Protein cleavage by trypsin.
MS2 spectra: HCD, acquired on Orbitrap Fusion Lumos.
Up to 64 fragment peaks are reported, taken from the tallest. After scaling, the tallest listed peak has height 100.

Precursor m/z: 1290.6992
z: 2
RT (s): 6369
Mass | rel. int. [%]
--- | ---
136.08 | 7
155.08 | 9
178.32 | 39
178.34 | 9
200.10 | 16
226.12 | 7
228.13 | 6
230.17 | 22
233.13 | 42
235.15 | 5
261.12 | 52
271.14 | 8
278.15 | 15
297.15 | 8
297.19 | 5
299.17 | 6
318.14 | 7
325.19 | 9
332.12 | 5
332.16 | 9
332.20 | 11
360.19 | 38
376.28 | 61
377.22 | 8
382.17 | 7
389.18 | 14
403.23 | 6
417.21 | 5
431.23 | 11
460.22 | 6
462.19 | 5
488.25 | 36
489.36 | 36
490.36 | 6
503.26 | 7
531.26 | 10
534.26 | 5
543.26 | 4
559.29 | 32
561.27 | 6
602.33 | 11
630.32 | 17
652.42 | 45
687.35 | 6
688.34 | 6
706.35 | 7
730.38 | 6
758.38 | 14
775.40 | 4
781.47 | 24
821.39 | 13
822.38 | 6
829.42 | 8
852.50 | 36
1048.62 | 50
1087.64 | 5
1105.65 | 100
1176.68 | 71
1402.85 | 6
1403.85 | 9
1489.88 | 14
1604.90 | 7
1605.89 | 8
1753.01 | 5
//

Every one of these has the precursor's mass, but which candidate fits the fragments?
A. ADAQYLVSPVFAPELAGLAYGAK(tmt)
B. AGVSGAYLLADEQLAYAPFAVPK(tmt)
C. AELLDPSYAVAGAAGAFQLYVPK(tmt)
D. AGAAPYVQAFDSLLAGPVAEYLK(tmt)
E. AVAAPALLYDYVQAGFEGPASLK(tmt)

Answer: D (AGAAPYVQAFDSLLAGPVAEYLK(tmt)). How many b and y ions match? 1 for A, 2 for B, 1 for C, 16 for D and 2 for E.

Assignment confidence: firm, 99%
Labelled peaks:
mz,ion
376.28,y1
489.36,y2
652.42,y3
781.47,y4
852.50,y5
1048.62,y7
1105.65,y8
1176.68,y9
1402.85,y11
1489.88,y12
1604.90,y13
200.10,b3
271.14,b4
630.32,b7
758.38,b8
829.42,b9
1087.64,y8-18
602.33,a7
155.08,int(GP)
226.12,int(AGP)
228.13,int(VQ)
233.13,int(PY-28)
261.12,int(PY)
297.15,int(GAAP)
299.17,int(VQA)
325.19,int(AGPV)
332.16,int(APY)
360.19,int(PYV)
431.23,int(APYV)
488.25,int(PYVQ)
559.29,int(PYVQA)
136.08,immonium Y
230.17,whole tag
1403.85,y11 13C
1605.89,y13 13C